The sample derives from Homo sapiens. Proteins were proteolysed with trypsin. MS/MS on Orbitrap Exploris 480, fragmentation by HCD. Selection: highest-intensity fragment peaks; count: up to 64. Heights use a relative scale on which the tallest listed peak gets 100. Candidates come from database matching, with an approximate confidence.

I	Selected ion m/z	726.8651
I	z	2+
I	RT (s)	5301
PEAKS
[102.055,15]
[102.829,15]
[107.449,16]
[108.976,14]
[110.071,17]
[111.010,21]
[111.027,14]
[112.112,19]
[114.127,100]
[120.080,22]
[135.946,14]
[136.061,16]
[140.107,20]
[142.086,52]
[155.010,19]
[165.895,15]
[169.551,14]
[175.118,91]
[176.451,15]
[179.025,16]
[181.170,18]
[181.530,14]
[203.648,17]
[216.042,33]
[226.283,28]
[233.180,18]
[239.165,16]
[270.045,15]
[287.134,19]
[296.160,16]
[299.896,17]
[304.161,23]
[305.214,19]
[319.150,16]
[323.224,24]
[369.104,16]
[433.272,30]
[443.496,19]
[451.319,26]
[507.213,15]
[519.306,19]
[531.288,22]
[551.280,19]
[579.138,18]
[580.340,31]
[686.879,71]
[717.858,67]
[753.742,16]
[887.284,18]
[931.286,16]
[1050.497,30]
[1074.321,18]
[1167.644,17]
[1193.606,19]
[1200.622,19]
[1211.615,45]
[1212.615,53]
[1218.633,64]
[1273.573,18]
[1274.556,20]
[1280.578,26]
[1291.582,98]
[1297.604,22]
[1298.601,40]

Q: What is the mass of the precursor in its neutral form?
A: From (m/z − 1.00728) × 2 we get 1451.716 Da.

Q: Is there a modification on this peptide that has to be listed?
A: Yes. To be listed: a TMTpro tag on the N-terminus and phosphorylation on Y3.

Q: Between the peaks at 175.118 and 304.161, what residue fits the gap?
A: Observed 129.043, residue mass 129.043, matched to glutamate (E).

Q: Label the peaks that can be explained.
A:
y1+ 175.118
y2+ 304.161
b1+ 433.272
b2+ 580.340
b5+ 1050.497
y2-NH3+ 287.134
prec-H2O++ 717.858
immonium E 102.055
immonium F 120.080
immonium Y(ph) 216.042
tag ion 305.214

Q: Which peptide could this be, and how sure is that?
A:
1) [+304.2071]-QFY[+79.9663]INVER - 99%

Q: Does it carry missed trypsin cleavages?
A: None present.

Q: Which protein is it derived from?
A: Eukaryotic initiation factor 4A-I (EIF4A1, P60842), residues 248 to 255; it is shared, with other genes numbering 1.

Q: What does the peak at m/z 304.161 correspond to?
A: m/z 304.161, ion y2+, the last 2 residues (ER), charge 1+.

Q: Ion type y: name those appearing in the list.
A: y1 and y2.